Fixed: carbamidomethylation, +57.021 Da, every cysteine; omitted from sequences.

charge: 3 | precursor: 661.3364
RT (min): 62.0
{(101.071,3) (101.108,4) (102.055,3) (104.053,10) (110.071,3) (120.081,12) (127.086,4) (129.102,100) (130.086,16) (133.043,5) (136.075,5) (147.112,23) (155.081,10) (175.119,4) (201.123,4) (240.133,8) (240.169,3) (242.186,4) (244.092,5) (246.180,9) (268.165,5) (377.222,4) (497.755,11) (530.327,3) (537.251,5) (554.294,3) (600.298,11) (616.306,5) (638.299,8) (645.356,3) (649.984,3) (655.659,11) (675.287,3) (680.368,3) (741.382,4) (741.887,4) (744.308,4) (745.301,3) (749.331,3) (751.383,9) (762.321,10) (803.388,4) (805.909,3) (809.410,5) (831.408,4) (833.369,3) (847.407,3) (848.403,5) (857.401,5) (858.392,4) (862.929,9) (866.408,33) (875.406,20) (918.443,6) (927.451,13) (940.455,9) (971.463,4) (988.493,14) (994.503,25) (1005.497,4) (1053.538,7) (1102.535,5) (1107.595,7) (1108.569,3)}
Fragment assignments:
mz,ion
147.11,y1 +K
246.18,y2 +V
377.22,y3 +M
537.25,y4 +C
638.30,y5 +T
751.38,y6 +L
866.41,y7 +D
994.50,y8 +K
497.76,y8(2+)
1107.60,y9 +I
554.29,y9(2+)
741.38,y13(2+)
805.91,y14(2+) +E
862.93,y15(2+) +N
927.45,y16(2+) +E
675.29,b6
762.32,b7 +S
875.41,b8 +L
988.49,b9 +I
616.31,b11(2+) +KD
803.39,b14(2+) +LTC
918.44,b16(2+) +MV
129.10,y1-18
130.09,y1-17
848.40,y7-18
645.36,y11-18(2+)
240.13,b2-18
744.31,b7-18
745.30,b7-17
857.40,b8-18
971.46,b9-17
101.11,a1
847.41,a8
655.66,prec-17(3+)
201.12,internal-SL
242.19,internal-IK
244.09,internal-EN
102.06,E immonium
104.05,M immonium
133.04,C(cam) immonium
741.89,y13(2+) iso1
Top candidate: KENESSSLIKDLTCMVK
How sure: 99%
Could also be: none
Modifications: only the fixed ones
Formula: C82H144N22O30S2
Precursor mass error: +0.7 ppm
Matched intensity: 78%
Bonds covered: 15 of 16
Organism: Homo sapiens
Stretches of unproven order: none

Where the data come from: The analysed material came from Homo sapiens. Experimental condition: material: ejaculated spermatozoa. For digestion, trypsin was used. The fragments were produced by HCD.